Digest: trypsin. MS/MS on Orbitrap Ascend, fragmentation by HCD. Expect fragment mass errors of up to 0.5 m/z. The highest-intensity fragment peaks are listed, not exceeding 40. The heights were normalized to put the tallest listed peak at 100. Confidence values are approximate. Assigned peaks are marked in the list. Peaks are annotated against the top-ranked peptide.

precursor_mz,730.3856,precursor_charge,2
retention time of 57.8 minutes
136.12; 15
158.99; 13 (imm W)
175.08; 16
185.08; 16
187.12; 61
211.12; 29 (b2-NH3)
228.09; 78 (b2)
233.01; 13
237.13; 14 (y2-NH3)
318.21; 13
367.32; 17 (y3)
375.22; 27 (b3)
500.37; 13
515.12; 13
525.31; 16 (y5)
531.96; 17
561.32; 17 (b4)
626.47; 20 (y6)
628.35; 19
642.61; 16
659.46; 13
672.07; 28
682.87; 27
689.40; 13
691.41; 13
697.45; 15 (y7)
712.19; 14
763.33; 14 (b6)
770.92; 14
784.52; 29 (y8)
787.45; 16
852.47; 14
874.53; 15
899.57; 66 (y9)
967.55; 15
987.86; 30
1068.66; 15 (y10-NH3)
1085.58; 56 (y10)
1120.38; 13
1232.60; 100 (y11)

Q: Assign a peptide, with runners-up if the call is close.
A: VQFWDSATGTLVK[Label:13C(6)15N(2)] (firm)

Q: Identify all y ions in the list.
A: y3, y5, y6, y7, y8, y9, y10 and y11.